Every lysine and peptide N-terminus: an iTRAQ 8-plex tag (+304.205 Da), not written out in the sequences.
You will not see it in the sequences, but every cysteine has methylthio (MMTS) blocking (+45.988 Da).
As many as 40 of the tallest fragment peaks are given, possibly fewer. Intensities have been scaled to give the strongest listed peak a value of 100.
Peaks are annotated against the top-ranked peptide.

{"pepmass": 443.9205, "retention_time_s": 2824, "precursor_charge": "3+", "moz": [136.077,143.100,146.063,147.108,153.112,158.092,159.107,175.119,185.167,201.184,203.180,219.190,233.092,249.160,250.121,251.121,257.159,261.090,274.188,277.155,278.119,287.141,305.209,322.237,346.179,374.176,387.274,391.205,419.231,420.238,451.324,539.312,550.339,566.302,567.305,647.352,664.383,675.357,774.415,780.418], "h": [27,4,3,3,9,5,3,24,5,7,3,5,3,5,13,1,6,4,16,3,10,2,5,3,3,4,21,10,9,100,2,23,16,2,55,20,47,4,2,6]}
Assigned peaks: 420.24 (b1); 567.31 (b2); 664.38 (y5); 136.08 (Imm-Y); 175.12 (y1); 539.31 (a2); 387.27 (y3); 647.35 (y5-NH3); 550.34 (y4); 274.19 (y2); 257.16 (y2-NH3); 780.42 (b4); 158.09 (y1-NH3); 249.16 (int(YL-CO)); 277.16 (int(YL))
Peptide: DFVNYLVR
Assignment confidence: 0.99
Alternatives: none
Chemical formula: C55[13C]7H96N15[15N]O16
Theoretical neutral mass: 1328.7395 Da
Explained intensity: 76%
Cleavages seen: 7 of 7
Protein match: ATP-dependent RNA helicase A (DHX9, Q08211)
Residues: 64-71
Protein's organism: Homo sapiens
Neutral mass: 1328.740 Da
Residues the ladder does not order: none

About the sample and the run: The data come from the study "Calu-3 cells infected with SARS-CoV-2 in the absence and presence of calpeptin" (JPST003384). Source species: Homo sapiens. Sample conditions: strain: Calu-3; material: cells. Digestion: trypsin. The measurements were made on TripleTOF 5600.